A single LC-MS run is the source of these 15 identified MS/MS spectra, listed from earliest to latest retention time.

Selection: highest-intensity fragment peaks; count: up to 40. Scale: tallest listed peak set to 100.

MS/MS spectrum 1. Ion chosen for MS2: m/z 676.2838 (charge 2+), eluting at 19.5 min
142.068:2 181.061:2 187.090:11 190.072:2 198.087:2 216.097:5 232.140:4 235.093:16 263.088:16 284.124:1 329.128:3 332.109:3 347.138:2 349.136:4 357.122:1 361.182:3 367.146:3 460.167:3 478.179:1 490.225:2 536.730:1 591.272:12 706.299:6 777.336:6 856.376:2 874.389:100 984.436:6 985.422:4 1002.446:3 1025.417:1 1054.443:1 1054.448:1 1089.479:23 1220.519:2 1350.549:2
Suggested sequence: MMSQPADTEEGR
Est. probability: 99%
Formula: C52H86N16O22S2
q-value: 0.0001
From protein: Uncharacterized hydrolase SAV2581 (SAV2581, Q99R57)
Measured neutral mass: 1350.553 Da
Order taken from the database: G11-R12
Ions assigned: internal SQ-H2O (198.087), internal SQ (216.097), y2 (232.140), a2 (235.093), b2 (263.088), internal PAD (284.124), internal MSQ-H2O (329.128), b3-H2O (332.109), internal MSQ (347.138), y3 (361.182), b4-H2O (460.167), b4 (478.179), y4 (490.225), y10-NH3(2+) (536.730), y5 (591.272), y6 (706.299), y7 (777.336), y8-H2O (856.376), y8 (874.389), y9-H2O (984.436), y9-NH3 (985.422), y9 (1002.446), y10 (1089.479), y11 (1220.519)

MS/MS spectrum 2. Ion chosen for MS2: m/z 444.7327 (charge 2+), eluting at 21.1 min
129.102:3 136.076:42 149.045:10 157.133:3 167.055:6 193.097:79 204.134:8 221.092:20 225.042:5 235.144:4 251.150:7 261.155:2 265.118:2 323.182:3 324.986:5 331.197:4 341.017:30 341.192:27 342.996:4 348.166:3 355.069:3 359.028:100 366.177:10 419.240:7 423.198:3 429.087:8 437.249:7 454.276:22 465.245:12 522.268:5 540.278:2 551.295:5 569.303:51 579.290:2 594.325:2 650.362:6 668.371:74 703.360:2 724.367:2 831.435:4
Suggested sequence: GYVDLHGK
Est. probability: 99%
Formula: C40H61N11O12
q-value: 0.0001
From protein: UDP-N-acetylglucosamine 1-carboxyvinyltransferase 1 (murA1, Q931H5)
Measured neutral mass: 887.451 Da
Order taken from the database: G7-K8
Ions assigned: y1-H2O (129.102), imm. Y (136.076), a2 (193.097), y2 (204.134), b2 (221.092), internal LH (251.150), y3-H2O (323.182), y3 (341.192), internal DLH (366.177), internal DLHG (423.198), y4-NH3 (437.249), y4 (454.276), internal VDLH (465.245), y5-H2O (551.295), y5 (569.303), y6-H2O (650.362), y6 (668.371), y7 (831.435)

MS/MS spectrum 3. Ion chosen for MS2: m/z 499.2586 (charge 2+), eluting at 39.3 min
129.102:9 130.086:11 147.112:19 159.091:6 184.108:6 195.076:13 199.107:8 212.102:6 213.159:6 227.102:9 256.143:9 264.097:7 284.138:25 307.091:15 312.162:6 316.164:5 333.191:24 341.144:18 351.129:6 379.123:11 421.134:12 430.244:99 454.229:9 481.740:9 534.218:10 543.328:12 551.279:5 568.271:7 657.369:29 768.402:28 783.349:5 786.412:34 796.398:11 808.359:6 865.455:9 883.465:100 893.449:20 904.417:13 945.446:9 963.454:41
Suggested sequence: NPENLPWK
Est. probability: 99%
Formula: C46H68N12O13
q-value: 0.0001
From protein: Glyceraldehyde-3-phosphate dehydrogenase 2 (gapA2, P64180)
Measured neutral mass: 996.503 Da
Order taken from the database: none
Ions assigned: y1-H2O (129.102), y1-NH3 (130.086), y1 (147.112), imm. W (159.091), a2 (184.108), b2-NH3 (195.076), internal PE-CO (199.107), b2 (212.102), internal PE (227.102), internal PW-CO (256.143), internal PW (284.138), y2-NH3 (316.164), y2 (333.191), b3 (341.144), y3 (430.244), internal PENL (454.229), y4 (543.328), internal PENLP (551.279), b5 (568.271), y5 (657.369), y6-H2O (768.402), y6 (786.412), y7-H2O (865.455), y7 (883.465)

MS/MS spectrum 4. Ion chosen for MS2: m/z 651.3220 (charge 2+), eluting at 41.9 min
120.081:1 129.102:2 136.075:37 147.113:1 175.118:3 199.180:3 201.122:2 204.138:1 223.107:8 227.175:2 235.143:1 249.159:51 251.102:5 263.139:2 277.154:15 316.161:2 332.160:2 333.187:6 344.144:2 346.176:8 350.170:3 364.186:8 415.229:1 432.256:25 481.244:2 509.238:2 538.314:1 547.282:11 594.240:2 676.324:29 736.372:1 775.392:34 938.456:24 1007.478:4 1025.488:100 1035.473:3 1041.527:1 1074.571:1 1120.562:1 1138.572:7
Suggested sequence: YLSYVEDVGTR
Est. probability: 99%
Formula: C58H88N14O20
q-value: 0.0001
From protein: Molybdenum cofactor biosynthesis protein B (moaB, P65406)
Measured neutral mass: 1300.629 Da
Order taken from the database: G9-T10
Ions assigned: imm. Y (136.075), y1 (175.118), internal LS (201.122), internal SY-CO (223.107), internal YV-CO (235.143), a2 (249.159), internal SY (251.102), internal YV (263.139), b2 (277.154), y3-NH3 (316.161), internal SYV-H2O (332.160), y3 (333.187), internal VED (344.144), b3-H2O (346.176), internal SYV (350.170), b3 (364.186), y4-NH3 (415.229), y4 (432.256), b4-H2O (509.238), y5 (547.282), y6 (676.324), y7 (775.392), y8 (938.456), y9-H2O (1007.478), y9 (1025.488), y10-H2O (1120.562), y10 (1138.572)

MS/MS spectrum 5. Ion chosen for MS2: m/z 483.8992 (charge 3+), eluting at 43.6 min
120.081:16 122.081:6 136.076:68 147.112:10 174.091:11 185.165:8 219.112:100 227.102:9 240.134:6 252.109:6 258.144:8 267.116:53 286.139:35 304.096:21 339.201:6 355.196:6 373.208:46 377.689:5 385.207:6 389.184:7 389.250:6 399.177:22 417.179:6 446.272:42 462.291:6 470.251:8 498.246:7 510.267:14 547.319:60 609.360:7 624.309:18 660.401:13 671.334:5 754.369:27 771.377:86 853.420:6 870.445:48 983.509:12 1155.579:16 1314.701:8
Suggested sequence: YMGDLVFNHPEK
Est. probability: 99%
Formula: C66H96N16O19S
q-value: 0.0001
From protein: Dephospho-CoA kinase (coaE, P63830)
Measured neutral mass: 1448.676 Da
Order taken from the database: Y1-M2, G3-L5, P10-E11
Ions assigned: imm. F (120.081), imm. Y (136.076), y1 (147.112), internal PE (227.102), internal NH (252.109), y2-H2O (258.144), a2 (267.116), internal GDL (286.139), internal MGD (304.096), y3-H2O (355.196), y3 (373.208), internal GDLV (385.207), internal FNH (399.177), internal MGDL (417.179), internal VFNH (498.246), y4 (510.267), y5 (624.309), y6 (771.377), y7-NH3 (853.420), y7 (870.445), y10 (1155.579)

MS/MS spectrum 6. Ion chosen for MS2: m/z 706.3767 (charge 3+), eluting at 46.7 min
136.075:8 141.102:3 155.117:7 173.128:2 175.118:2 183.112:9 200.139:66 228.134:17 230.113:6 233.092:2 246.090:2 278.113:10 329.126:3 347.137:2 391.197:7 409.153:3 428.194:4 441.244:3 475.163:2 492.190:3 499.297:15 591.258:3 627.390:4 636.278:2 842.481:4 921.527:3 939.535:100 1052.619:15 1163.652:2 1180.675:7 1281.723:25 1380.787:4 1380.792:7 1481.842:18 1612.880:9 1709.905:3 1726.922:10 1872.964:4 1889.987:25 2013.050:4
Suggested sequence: NIYNMTVTQIPTNKPVQR
Est. probability: 99%
Formula: C92H153N27O28S
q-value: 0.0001
From protein: Protein translocase subunit SecA 1 (secA1, Q99VM2)
Measured neutral mass: 2116.108 Da
Order taken from the database: N1-I2, T12-N13, P15-Q17
Ions assigned: imm. Y (136.075), y1 (175.118), a2 (200.139), b2 (228.134), internal TQ (230.113), internal NM (246.090), internal YN (278.113), internal NMT-H2O (329.126), internal NMT (347.137), b3 (391.197), internal YNM (409.153), internal PTNK (441.244), y4 (499.297), y5 (627.390), b5 (636.278), y7 (842.481), y8-H2O (921.527), y8 (939.535), y9 (1052.619), y10-NH3 (1163.652), y10 (1180.675), y11 (1281.723), y12 (1380.792), y13 (1481.842), y14 (1612.880), y15-NH3 (1709.905), y15 (1726.922), y16-NH3 (1872.964), y16 (1889.987)

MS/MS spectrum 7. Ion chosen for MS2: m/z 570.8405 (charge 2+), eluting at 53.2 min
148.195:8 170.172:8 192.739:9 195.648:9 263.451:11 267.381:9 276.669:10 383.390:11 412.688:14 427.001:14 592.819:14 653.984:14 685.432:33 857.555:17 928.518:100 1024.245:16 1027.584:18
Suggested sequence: LVNELLNVAR
Est. probability: 90%
Formula: C50H89N15O15
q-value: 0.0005
Measured neutral mass: 1139.666 Da
Order taken from the database: N3-E4, L5-R10
Ions assigned: y6 (685.432), y8 (928.518), y9 (1027.584)

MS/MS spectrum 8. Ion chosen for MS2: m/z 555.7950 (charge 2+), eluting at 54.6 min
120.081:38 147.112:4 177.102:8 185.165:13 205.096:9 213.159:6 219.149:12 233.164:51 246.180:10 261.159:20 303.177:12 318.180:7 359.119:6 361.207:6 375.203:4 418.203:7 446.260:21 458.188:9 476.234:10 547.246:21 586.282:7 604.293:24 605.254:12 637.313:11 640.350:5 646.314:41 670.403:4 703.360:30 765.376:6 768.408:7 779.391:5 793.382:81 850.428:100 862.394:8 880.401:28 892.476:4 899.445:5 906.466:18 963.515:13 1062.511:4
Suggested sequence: FLFVQDDVK
Est. probability: 99%
Formula: C53H79N11O15
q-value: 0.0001
Measured neutral mass: 1109.575 Da
Order taken from the database: none
Ions assigned: imm. F (120.081), y1 (147.112), a2 (233.164), y2 (246.180), b2 (261.159), internal QDD (359.119), y3 (361.207), internal FVQ (375.203), internal VQDD (458.188), y4 (476.234), y5-H2O (586.282), y5 (604.293), y6 (703.360), y7 (850.428), y8 (963.515)

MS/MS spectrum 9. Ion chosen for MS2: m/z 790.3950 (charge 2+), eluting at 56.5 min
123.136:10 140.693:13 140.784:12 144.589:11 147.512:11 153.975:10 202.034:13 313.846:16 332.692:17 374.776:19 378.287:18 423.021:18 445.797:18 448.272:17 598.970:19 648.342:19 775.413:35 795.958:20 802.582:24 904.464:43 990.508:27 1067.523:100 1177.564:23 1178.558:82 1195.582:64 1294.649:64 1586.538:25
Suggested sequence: DGIVQYEGELDTLK
Est. probability: 90%
Formula: C69H110N16O26
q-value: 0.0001
From protein: Translation initiation factor IF-2 (infB, P65133)
Measured neutral mass: 1578.775 Da
Order taken from the database: D1-I3, G8-K14
Ions assigned: y7 (775.413), y8 (904.464), y9 (1067.523), y10-H2O (1177.564), y10-NH3 (1178.558), y10 (1195.582), y11 (1294.649)

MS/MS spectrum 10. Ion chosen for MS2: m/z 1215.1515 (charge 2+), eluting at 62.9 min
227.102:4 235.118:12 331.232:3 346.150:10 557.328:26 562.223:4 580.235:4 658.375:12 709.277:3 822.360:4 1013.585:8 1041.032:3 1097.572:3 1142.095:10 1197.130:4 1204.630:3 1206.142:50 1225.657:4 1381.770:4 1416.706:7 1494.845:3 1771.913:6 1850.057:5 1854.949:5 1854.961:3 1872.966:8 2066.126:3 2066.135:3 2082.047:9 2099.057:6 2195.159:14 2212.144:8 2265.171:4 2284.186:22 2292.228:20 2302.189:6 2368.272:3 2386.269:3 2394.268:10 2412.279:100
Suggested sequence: HPETDEIIIRPDELITPEIAK
Est. probability: 99%
Formula: C108H177N27O36
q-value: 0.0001
Measured neutral mass: 2428.288 Da
Order taken from the database: T4-D5, P11-D12, E13-I15, P17-E18
Ions assigned: internal PE (227.102), b2 (235.118), y3 (331.232), b3-H2O (346.150), y5 (557.328), b5-H2O (562.223), b5 (580.235), y6 (658.375), b6 (709.277), b7 (822.360), y9 (1013.585), b18-H2O(2+) (1041.032), b19-H2O(2+) (1097.572), b20(2+) (1142.095), b10 (1204.630), prec-H2O(2+) (1206.142), y11 (1225.657), y12 (1381.770), b12 (1416.706), y13 (1494.845), b15 (1771.913), y16 (1850.057), b16-H2O (1854.961), b16 (1872.966), y18 (2066.135), b18-NH3 (2082.047), b18 (2099.057), y19 (2195.159), b19 (2212.144), b20-H2O (2265.171), y20 (2292.228)

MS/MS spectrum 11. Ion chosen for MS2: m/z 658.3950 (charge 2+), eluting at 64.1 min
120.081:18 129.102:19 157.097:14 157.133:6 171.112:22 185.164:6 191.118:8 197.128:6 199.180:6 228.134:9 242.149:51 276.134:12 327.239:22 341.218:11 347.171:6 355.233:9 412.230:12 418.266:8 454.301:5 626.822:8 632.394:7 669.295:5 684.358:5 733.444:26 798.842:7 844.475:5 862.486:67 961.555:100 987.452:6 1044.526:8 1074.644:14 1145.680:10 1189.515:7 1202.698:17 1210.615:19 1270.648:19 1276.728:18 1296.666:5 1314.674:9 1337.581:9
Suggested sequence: IGAIVETTLSALK
Est. probability: 99%
Formula: C59H106N14O19
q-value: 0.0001
From protein: ATP-dependent helicase/deoxyribonuclease subunit B (addB, Q99VC4)
Measured neutral mass: 1314.775 Da
Order taken from the database: T8-L9, S10-K13
Ions assigned: y1-H2O (129.102), b2 (171.112), b3 (242.149), a4 (327.239), internal GAIV (341.218), b4 (355.233), y4 (418.266), b5 (454.301), y6 (632.394), y7 (733.444), y8-H2O (844.475), y8 (862.486), y9 (961.555), y10 (1074.644), y11 (1145.680), y12 (1202.698)
Probable co-eluting peptide: GVAFGAMFSDSEDLMHQK, charge 3, m/z 657.30; its peaks: b2 (157.097), b3 (228.134), y3 (412.230), y8 (987.452), y10 (1189.515)

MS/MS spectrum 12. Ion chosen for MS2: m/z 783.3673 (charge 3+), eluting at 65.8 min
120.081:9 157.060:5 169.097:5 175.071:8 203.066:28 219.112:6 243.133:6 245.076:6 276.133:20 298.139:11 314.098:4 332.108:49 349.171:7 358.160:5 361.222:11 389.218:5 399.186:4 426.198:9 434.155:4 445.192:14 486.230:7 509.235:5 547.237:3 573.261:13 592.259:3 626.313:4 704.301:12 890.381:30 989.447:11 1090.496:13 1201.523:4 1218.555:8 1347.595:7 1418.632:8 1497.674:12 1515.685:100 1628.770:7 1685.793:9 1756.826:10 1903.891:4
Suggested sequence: SDELFAGLPAEQTVWMSHSDK
Est. probability: 99%
Formula: C103H154N26O35S
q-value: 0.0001
From protein: GMP synthase [glutamine-hydrolyzing] (guaA, P64296)
Measured neutral mass: 2347.080 Da
Order taken from the database: S1-D2, S19-K21
Ions assigned: imm. F (120.081), internal PA (169.097), a2 (175.071), b2 (203.066), internal FA (219.112), internal EL (243.133), internal DE (245.076), internal FAG (276.133), internal PAE (298.139), b3-H2O (314.098), b3 (332.108), y3 (349.171), internal DEL (358.160), internal LFAG (389.218), internal PAEQ (426.198), b4 (445.192), y4 (486.230), y5 (573.261), b5 (592.259), internal PAEQTV (626.313), y6 (704.301), y7 (890.381), y8 (989.447), y9 (1090.496), y10-NH3 (1201.523), y10 (1218.555), y11 (1347.595), y12 (1418.632), y13-H2O (1497.674), y13 (1515.685), y14 (1628.770), y15 (1685.793), y16 (1756.826), y17 (1903.891)

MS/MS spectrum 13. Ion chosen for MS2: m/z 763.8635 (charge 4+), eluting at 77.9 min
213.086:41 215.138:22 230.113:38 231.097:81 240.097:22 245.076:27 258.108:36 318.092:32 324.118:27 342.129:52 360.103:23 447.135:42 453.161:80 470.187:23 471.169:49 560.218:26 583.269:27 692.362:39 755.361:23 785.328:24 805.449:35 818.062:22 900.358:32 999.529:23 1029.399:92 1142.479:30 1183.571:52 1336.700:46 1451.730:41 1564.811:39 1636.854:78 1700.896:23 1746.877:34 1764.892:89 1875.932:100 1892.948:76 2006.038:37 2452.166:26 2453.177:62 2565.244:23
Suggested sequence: QETELSDDELQEAIDHSLGHLAEM[Oxidation]VVK
Est. probability: 90%
Formula: C128H206N34O50S
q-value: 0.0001
From protein: Trigger factor (tig, P66934)
Measured neutral mass: 3051.425 Da
Order taken from the database: Q1-E2, T3-E4, S6-E9, E12-A13, H16-L18, G19-H20, A22-K27
Ions assigned: internal ET-H2O (213.086), a2 (230.113), internal ET (231.097), b2-H2O (240.097), internal DE (245.076), b2 (258.108), internal SDD (318.092), b3-NH3 (342.129), internal DDE (360.103), internal SDDE (447.135), b4-H2O (470.187), b4-NH3 (471.169), b5-H2O (583.269), y6 (692.362), b7-H2O (785.328), y7 (805.449), y22(3+) (818.062), b8-H2O (900.358), y9 (999.529), b9-H2O (1029.399), b10-H2O (1142.479), y12 (1336.700), y13 (1451.730), y14 (1564.811), y16-CH4SO (1700.896), y16-H2O (1746.877), y16 (1764.892), y17-NH3 (1875.932), y17 (1892.948), y18 (2006.038), y22 (2452.166), y22 isotope (2453.177), y23 (2565.244)

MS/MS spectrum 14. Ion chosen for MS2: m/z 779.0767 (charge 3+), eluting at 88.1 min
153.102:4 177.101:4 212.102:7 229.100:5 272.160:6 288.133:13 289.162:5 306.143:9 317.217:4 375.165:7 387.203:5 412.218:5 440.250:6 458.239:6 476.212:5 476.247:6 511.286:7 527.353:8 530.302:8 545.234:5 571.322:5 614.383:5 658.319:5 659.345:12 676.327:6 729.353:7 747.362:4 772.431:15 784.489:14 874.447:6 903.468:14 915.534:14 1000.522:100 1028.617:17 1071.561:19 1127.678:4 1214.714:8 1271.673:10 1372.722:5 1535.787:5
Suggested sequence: GFTVAIPNYTSLAPMLEQLNR
Est. probability: 99%
Formula: C105H167N27O31S
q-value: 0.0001
From protein: Lipid II isoglutaminyl synthase (glutamine-hydrolyzing) subunit MurT (murT, A0A0H3JUU7)
Measured neutral mass: 2334.208 Da
Order taken from the database: G1-T3, V4-A5, I6-N8, S11-L12, Q18-L19, N20-R21
Ions assigned: a2 (177.101), internal PN (212.102), internal PM (229.100), internal TVA (272.160), b3-H2O (288.133), y2 (289.162), b3 (306.143), internal PNY (375.165), b4-H2O (387.203), b5-H2O (458.239), internal PNYT (476.212), b5 (476.247), y4 (530.302), b6-H2O (571.322), y5 (659.345), internal PNYTSL (676.327), y6 (772.431), y7 (903.468), y8 (1000.522), y9 (1071.561), y11 (1271.673), y12 (1372.722), y13 (1535.787)

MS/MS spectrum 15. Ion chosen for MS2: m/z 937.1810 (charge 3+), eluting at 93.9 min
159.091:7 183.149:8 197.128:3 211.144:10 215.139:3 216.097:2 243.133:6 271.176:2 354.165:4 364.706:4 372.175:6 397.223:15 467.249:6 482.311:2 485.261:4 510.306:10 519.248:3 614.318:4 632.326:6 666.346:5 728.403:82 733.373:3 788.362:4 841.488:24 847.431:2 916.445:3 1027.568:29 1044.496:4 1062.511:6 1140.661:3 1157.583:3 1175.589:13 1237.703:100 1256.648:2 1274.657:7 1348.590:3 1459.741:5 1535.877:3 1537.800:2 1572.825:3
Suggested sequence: ELELFTNSQLVGAGLPLWLPNGATIR
Est. probability: 99%
Formula: C129H205N33O37
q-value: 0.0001
From protein: Threonine--tRNA ligase (thrS, P67584)
Measured neutral mass: 2808.521 Da
Order taken from the database: E1-L2, S8-Q9, G12-G14, P20-R26
Ions assigned: imm. W (159.091), internal LP-CO (183.149), internal LP (211.144), a2 (215.139), internal TN (216.097), b2 (243.133), y2-NH3 (271.176), b3-H2O (354.165), y7(2+) (364.706), b3 (372.175), internal PLW (397.223), b4-H2O (467.249), b4 (485.261), internal LPLW (510.306), b5-H2O (614.318), b5 (632.326), y7 (728.403), b6 (733.373), y8 (841.488), b7 (847.431), b8-H2O (916.445), y9 (1027.568), b9-H2O (1044.496), b9 (1062.511), y10 (1140.661), b10-H2O (1157.583), b10 (1175.589), y11 (1237.703), b11-H2O (1256.648), b11 (1274.657), b14 (1459.741), y15 (1535.877), b15 (1572.825)

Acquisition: The sample originates from Staphylococcus aureus. The study asks how host-mediated stress (acidic pH, neutrophils, murine abscesses) and antibiotic treatment promote antibiotic-tolerant persisters in Staphylococcus aureus. Proteomics of insoluble protein fractions was used to link protein aggregation with dormancy and regrowth. Insoluble protein fraction digested with trypsin by microwave-assisted digestion (60°C, 30 min), dried, dissolved in 0.1% formic acid; nanoAcquity UPLC coupled to Q Exactive, HCD fragmentation. Sample conditions: extract: insoluble protein fraction, trypsin digest. Protease: trypsin. Data acquired on Q Exactive.